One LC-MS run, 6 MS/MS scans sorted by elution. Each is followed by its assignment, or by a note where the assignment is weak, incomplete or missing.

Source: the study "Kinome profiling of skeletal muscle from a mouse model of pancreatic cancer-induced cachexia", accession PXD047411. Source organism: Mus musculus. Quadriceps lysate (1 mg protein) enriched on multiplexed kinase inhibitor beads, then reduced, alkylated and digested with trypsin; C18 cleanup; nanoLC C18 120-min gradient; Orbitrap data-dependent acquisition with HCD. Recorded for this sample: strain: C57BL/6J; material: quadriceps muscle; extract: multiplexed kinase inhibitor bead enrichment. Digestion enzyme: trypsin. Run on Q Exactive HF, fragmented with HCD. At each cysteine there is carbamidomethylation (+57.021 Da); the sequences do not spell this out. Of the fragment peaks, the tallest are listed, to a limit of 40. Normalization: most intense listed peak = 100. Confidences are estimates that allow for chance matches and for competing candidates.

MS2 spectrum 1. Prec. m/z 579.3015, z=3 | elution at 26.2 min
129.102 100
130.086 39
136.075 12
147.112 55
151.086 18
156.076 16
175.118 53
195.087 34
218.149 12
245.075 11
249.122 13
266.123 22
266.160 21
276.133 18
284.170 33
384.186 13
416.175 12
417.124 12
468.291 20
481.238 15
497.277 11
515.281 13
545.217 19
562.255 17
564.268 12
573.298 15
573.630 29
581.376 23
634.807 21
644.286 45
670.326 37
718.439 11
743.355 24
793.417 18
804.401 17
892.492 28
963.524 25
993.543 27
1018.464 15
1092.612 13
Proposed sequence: KGDDEVVTSSHLAIHK (99%)
Modifications: none | Calculated mass: 1734.8901 Da | Intensity explained: 67% | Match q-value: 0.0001
Peak labels:
129.102 100 y1-H2O
130.086 39 y1-NH3
136.075 12 n/a
147.112 55 y1
151.086 18 n/a
156.076 16 n/a
175.118 53 n/a
195.087 34 n/a
218.149 12 n/a
245.075 11 internal DE
249.122 13 n/a
266.123 22 n/a
266.160 21 y2-H2O
276.133 18 n/a
284.170 33 y2
384.186 13 n/a
416.175 12 b4
417.124 12 internal GDDE
468.291 20 y4
481.238 15 n/a
497.277 11 y9++
515.281 13 n/a
545.217 19 b5
562.255 17 n/a
564.268 12 n/a
573.298 15 precursor-H2O+++
573.630 29 precursor-NH3+++
581.376 23 y5
634.807 21 b12++
644.286 45 b6
670.326 37 b13++
718.439 11 y6
743.355 24 b7
793.417 18 n/a
804.401 17 y15++
892.492 28 y8
963.524 25 n/a
993.543 27 y9
1018.464 15 b10
1092.612 13 y10

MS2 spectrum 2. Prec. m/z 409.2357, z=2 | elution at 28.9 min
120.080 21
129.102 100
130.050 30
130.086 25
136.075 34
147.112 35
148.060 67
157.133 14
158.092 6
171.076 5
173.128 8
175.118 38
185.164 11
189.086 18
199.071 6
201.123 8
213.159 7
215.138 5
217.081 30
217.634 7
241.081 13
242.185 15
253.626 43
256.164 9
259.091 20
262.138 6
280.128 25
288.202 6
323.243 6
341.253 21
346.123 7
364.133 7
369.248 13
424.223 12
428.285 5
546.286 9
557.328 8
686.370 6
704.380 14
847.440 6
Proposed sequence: VLKISEE (90%)
Modifications: none | Calculated mass: 816.4593 Da | Intensity explained: 24% | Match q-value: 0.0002
Peak labels:
120.080 21 n/a
129.102 100 n/a
130.050 30 y1-H2O
130.086 25 n/a
136.075 34 n/a
147.112 35 n/a
148.060 67 y1
157.133 14 n/a
158.092 6 n/a
171.076 5 n/a
173.128 8 n/a
175.118 38 n/a
185.164 11 a2
189.086 18 n/a
199.071 6 n/a
201.123 8 n/a
213.159 7 b2
215.138 5 n/a
217.081 30 n/a
217.634 7 n/a
241.081 13 n/a
242.185 15 n/a
253.626 43 n/a
256.164 9 n/a
259.091 20 y2-H2O
262.138 6 n/a
280.128 25 n/a
288.202 6 n/a
323.243 6 b3-H2O
341.253 21 b3
346.123 7 y3-H2O
364.133 7 y3
369.248 13 n/a
424.223 12 n/a
428.285 5 n/a
546.286 9 n/a
557.328 8 n/a
686.370 6 n/a
704.380 14 n/a
847.440 6 n/a

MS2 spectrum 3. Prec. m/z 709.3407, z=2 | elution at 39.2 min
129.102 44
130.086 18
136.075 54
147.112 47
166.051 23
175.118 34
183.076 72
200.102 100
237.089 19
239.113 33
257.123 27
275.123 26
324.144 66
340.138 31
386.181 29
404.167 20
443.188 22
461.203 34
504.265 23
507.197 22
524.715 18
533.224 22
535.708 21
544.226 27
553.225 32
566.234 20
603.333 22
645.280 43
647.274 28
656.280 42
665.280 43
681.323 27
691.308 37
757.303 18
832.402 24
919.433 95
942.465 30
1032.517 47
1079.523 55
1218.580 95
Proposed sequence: AQGEISNDVEEVK (99%)
Modifications: none | Calculated mass: 1416.6733 Da | Intensity explained: 44% | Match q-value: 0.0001
Peak labels:
129.102 44 y1-H2O
130.086 18 y1-NH3
136.075 54 n/a
147.112 47 y1
166.051 23 n/a
175.118 34 n/a
183.076 72 b2-NH3
200.102 100 b2
237.089 19 n/a
239.113 33 b3-H2O
257.123 27 b3
275.123 26 n/a
324.144 66 n/a
340.138 31 n/a
386.181 29 n/a
404.167 20 n/a
443.188 22 n/a
461.203 34 n/a
504.265 23 y4
507.197 22 n/a
524.715 18 n/a
533.224 22 n/a
535.708 21 n/a
544.226 27 n/a
553.225 32 n/a
566.234 20 n/a
603.333 22 y5
645.280 43 n/a
647.274 28 n/a
656.280 42 n/a
665.280 43 n/a
681.323 27 n/a
691.308 37 n/a
757.303 18 n/a
832.402 24 y7
919.433 95 y8
942.465 30 n/a
1032.517 47 y9
1079.523 55 n/a
1218.580 95 y11

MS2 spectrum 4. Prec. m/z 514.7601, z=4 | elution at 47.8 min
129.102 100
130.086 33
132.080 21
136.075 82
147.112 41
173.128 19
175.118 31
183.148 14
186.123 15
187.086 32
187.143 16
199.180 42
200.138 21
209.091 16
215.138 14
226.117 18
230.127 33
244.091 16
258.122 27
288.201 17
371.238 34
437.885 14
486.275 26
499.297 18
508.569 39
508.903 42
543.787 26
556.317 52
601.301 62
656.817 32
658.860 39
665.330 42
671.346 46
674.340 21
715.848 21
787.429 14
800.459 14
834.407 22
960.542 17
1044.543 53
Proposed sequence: KEGSHGLSMLGRPDIEMAK (60%)
Peak labels:
129.102 100 y1-H2O
130.086 33 y1-NH3
132.080 21 n/a
136.075 82 n/a
147.112 41 y1
173.128 19 n/a
175.118 31 n/a
183.148 14 n/a
186.123 15 n/a
187.086 32 n/a
187.143 16 n/a
199.180 42 n/a
200.138 21 y2-H2O
209.091 16 n/a
215.138 14 n/a
226.117 18 n/a
230.127 33 n/a
244.091 16 n/a
258.122 27 n/a
288.201 17 n/a
371.238 34 n/a
437.885 14 n/a
486.275 26 n/a
499.297 18 n/a
508.569 39 n/a
508.903 42 n/a
543.787 26 n/a
556.317 52 n/a
601.301 62 n/a
656.817 32 n/a
658.860 39 n/a
665.330 42 y12-H2O++
671.346 46 n/a
674.340 21 y12++
715.848 21 n/a
787.429 14 n/a
800.459 14 n/a
834.407 22 n/a
960.542 17 n/a
1044.543 53 n/a

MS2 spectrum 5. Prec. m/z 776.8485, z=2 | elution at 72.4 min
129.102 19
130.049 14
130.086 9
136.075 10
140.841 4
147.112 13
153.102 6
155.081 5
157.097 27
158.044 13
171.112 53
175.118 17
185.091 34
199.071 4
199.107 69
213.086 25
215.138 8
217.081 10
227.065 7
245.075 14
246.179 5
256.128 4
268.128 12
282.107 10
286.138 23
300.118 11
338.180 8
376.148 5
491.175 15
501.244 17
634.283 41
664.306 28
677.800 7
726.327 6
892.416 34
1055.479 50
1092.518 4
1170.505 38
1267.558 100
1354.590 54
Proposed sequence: TPSPDYDLYYYR (99%)
Modifications: none | Calculated mass: 1551.6882 Da | Intensity explained: 83% | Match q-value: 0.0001
Peak labels:
129.102 19 n/a
130.049 14 n/a
130.086 9 n/a
136.075 10 immonium Y
140.841 4 n/a
147.112 13 n/a
153.102 6 n/a
155.081 5 n/a
157.097 27 internal PS-CO
158.044 13 n/a
171.112 53 a2
175.118 17 y1
185.091 34 internal PS
199.071 4 n/a
199.107 69 b2
213.086 25 internal PD
215.138 8 n/a
217.081 10 n/a
227.065 7 n/a
245.075 14 n/a
246.179 5 n/a
256.128 4 n/a
268.128 12 b3-H2O
282.107 10 internal SPD-H2O
286.138 23 b3
300.118 11 internal SPD
338.180 8 y2
376.148 5 internal PDY
491.175 15 internal PDYD
501.244 17 y3
634.283 41 y9++
664.306 28 y4
677.800 7 y10++
726.327 6 y11++
892.416 34 y6
1055.479 50 y7
1092.518 4 n/a
1170.505 38 y8
1267.558 100 y9
1354.590 54 y10

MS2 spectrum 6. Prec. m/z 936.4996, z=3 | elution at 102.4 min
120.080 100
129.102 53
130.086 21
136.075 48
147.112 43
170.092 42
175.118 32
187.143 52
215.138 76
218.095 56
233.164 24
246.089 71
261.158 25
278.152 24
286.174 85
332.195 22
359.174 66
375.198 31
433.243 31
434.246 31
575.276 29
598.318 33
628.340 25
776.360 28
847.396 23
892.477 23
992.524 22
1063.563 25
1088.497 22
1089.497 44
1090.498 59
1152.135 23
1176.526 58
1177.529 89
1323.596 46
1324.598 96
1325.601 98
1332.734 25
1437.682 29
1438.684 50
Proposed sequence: NMLFSGTNIAAGKAVGIVATTGVSTEIGK (60%)
Peak labels:
120.080 100 immonium F
129.102 53 y1-H2O
130.086 21 y1-NH3
136.075 48 n/a
147.112 43 y1
170.092 42 n/a
175.118 32 n/a
187.143 52 n/a
215.138 76 n/a
218.095 56 a2
233.164 24 n/a
246.089 71 b2
261.158 25 n/a
278.152 24 n/a
286.174 85 n/a
332.195 22 n/a
359.174 66 b3
375.198 31 n/a
433.243 31 n/a
434.246 31 n/a
575.276 29 n/a
598.318 33 n/a
628.340 25 n/a
776.360 28 n/a
847.396 23 n/a
892.477 23 n/a
992.524 22 y10
1063.563 25 y11
1088.497 22 n/a
1089.497 44 n/a
1090.498 59 n/a
1152.135 23 n/a
1176.526 58 n/a
1177.529 89 n/a
1323.596 46 n/a
1324.598 96 n/a
1325.601 98 n/a
1332.734 25 y14
1437.682 29 n/a
1438.684 50 n/a